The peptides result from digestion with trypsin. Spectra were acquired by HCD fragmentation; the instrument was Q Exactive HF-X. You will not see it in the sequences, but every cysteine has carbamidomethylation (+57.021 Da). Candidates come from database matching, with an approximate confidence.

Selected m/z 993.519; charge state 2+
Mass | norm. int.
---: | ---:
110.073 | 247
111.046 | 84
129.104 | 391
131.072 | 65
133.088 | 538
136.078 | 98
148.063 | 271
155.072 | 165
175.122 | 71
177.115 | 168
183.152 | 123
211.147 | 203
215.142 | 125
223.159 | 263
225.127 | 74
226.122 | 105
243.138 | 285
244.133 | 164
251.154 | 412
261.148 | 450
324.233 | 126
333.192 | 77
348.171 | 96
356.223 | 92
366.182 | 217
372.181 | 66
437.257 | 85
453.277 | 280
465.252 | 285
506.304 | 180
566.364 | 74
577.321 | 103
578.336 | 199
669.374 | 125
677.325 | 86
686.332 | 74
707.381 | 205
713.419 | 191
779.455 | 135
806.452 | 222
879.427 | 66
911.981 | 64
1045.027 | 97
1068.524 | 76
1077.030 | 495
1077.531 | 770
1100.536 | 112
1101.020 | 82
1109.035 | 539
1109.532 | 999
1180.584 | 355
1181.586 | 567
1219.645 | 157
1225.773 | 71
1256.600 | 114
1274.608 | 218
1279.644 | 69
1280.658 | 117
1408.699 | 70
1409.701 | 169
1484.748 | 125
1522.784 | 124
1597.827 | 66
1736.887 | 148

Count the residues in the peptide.
The peptide has 17 residues.

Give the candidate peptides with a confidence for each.
HLDVIEVPYVEDATMVR
Match probability: 0.99

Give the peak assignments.
251.154 = b2 | 1180.584 = y10 | 465.252 = b4 | 223.159 = a2 | 110.073 = Imm-H | 806.452 = b7 | 366.182 = b3 | 707.381 = b6 | 578.336 = b5 | 577.321 = y5 | 136.078 = Imm-Y | 348.171 = b3-H2O | 437.257 = a4 | 175.122 = y1 | 1408.699 = y12 | 1279.644 = y11
Further peaks fit a co-eluting peptide: KTYIYTTDNSSPLLELE/2 at m/z 994.02, with 148.063 = y1 | 261.148 = y2 | 506.304 = b4 | 669.374 = b5 | 713.419 = y6 | 1100.536 = b9 | 1274.608 = b11 | 1484.748 = b13 | 1597.827 = b14